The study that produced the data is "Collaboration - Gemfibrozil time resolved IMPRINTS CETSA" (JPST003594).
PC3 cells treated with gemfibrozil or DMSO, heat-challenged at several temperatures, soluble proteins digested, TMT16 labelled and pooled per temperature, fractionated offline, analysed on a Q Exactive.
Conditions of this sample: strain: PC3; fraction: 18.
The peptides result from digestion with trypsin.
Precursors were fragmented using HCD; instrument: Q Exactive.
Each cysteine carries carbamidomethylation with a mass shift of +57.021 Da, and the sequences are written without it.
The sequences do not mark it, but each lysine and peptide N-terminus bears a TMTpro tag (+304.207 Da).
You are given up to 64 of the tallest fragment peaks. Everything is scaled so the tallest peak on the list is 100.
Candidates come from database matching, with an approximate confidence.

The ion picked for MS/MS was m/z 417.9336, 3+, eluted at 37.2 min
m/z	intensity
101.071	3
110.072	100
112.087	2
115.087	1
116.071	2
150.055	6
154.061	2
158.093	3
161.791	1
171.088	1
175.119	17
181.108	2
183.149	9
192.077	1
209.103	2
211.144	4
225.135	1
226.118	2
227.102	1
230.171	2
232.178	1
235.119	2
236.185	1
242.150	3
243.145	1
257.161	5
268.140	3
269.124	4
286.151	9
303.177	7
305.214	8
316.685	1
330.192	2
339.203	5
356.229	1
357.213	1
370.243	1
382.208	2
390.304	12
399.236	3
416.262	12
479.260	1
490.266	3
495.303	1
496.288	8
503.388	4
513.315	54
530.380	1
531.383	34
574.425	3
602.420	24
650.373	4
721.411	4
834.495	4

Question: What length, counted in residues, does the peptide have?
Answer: Number of residues: 8.

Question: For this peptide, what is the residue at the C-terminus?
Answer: R (arginine).

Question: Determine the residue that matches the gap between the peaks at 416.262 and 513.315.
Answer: The residue mass of proline (P) is 97.053, which matches the gap of 97.053.

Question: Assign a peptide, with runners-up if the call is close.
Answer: {"LLAHPLQR": "99%"}

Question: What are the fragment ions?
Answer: 110.07 imm. H, 513.32 y4, 531.38 b2, 602.42 b3, 175.12 y1, 416.26 y3, 390.30 a1, 286.15 y2-NH3, 183.15 PL-CO internal, 305.21 whole tag, 496.29 y4-NH3, 303.18 y2, 339.20 PLQ internal, 257.16 y4 2+, 211.14 PL internal, 650.37 y5, 834.50 y7, 721.41 y6, 503.39 a2, 574.43 a3, 242.15 LQ internal, 101.07 imm. Q, 158.09 y1-NH3, 399.24 y3-NH3, 235.12 HP internal, 209.10 AH internal, 112.09 imm. R-NH3, 181.11 AH-CO internal, 495.30 y4-H2O, 370.24 b4 2+

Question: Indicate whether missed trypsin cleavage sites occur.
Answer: No, none.

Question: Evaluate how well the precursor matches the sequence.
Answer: The error is +0.5 ppm relative to the theoretical m/z of 417.9334.

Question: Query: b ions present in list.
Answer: b2, b3 and b4.